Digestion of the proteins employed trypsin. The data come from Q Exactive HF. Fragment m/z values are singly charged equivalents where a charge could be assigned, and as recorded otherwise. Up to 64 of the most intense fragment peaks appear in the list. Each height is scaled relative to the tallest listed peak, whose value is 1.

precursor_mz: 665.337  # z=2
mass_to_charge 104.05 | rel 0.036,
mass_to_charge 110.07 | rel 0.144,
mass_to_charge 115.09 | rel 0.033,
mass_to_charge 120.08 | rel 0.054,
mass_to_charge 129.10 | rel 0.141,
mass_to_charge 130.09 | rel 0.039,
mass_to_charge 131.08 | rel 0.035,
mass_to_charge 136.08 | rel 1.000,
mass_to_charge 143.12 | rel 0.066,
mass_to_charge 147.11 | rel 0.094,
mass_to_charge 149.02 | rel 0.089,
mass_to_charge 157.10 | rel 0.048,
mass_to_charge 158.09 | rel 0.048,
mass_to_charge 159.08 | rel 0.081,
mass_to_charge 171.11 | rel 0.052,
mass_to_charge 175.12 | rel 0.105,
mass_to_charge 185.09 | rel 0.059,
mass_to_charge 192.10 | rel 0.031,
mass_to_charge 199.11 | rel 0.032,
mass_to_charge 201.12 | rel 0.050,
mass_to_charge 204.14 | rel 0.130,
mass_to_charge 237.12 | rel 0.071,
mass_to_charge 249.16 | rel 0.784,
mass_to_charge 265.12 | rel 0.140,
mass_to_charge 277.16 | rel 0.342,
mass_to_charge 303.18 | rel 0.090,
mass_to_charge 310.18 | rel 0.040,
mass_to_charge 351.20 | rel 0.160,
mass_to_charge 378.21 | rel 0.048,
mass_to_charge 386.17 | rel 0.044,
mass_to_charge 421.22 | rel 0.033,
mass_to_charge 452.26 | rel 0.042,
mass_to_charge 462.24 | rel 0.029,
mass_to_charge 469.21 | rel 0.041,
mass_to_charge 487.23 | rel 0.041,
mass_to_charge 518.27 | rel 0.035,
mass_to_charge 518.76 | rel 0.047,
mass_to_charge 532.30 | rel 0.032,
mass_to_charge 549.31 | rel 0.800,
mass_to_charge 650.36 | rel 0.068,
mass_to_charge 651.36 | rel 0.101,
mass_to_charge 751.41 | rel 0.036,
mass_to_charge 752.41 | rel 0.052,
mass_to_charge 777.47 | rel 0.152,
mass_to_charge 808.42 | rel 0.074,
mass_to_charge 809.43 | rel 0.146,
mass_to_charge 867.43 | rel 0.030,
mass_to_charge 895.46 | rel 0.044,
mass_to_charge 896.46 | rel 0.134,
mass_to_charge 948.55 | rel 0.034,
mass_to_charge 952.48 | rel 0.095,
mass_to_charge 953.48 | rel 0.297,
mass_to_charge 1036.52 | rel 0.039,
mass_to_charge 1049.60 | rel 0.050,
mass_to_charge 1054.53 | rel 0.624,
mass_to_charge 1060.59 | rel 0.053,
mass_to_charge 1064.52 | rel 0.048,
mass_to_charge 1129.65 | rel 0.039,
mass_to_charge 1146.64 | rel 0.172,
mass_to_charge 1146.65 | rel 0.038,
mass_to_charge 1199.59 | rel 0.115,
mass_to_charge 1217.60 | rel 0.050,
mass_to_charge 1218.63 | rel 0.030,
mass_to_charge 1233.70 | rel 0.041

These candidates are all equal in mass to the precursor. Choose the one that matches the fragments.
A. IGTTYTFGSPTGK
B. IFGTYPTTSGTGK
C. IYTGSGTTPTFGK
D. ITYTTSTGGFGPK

Final answer: C, IYTGSGTTPTFGK. The b and y ion matches total 3 for A, 2 for B, 12 for C and 3 for D.

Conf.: high, 99%
Annotated peaks: 120.08: Imm-F | 129.10: y(1)-H2O | 130.09: y(1)-NH3 | 131.08: int. TG-CO | 136.08: Imm-Y | 147.11: y(1) | 159.08: int. TG | 171.11: int. TP-CO | 199.11: int. TP | 204.14: y(2) | 237.12: int. YT-CO | 249.16: a(2) | 265.12: int. YT | 277.16: b(2) | 351.20: y(3) | 378.21: b(3) | 452.26: y(4) | 518.27: y(11)-H2O++ | 549.31: y(5) | 650.36: y(6) | 751.41: y(7) | 808.42: y(8) | 895.46: y(9) | 952.48: y(10)